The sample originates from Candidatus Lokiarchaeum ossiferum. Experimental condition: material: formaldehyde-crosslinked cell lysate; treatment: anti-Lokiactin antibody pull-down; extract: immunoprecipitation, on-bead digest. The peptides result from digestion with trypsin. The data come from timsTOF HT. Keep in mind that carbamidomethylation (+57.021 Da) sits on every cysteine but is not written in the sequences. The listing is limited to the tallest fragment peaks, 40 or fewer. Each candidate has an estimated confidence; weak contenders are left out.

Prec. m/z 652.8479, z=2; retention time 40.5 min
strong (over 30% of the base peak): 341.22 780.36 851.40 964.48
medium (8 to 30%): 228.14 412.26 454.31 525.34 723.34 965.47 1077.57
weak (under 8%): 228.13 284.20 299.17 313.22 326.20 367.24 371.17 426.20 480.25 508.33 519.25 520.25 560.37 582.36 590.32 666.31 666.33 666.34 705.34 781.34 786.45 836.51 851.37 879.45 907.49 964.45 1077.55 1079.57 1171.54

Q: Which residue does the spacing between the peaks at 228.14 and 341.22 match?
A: The residue mass of leucine or isoleucine (L/I) is 113.08, which matches the gap of 113.08.

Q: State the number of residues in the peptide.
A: The peptide has 14 residues.

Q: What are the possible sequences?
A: GAVIIAGGFSEAGR (99%)

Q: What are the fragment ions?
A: 519.25 -> y(5); 666.31 -> y(6); 723.34 -> y(7); 780.36 -> y(8); 851.40 -> y(9); 426.20 -> y(9)++; 964.48 -> y(10); 1077.57 -> y(11); 228.14 -> b(3); 341.22 -> b(4); 454.31 -> b(5); 525.34 -> b(6); 582.36 -> b(7); 786.45 -> b(9); 705.34 -> y(7)-H2O; 284.20 -> AVI internal

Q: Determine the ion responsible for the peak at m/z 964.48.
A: m/z 964.48 = y(10); the last 10 residues (IAGGFSEAGR), charge 1+.

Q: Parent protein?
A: Acetate--CoA ligase [ADP-forming] II subunit alpha (NEF87_004163, A0ABY6HWH2), residues 101 to 114.

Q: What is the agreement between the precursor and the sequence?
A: By calculation the m/z is 652.8515, which means an error of -5.5 ppm.

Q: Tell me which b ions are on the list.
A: b3, b4, b5, b6, b7 and b9.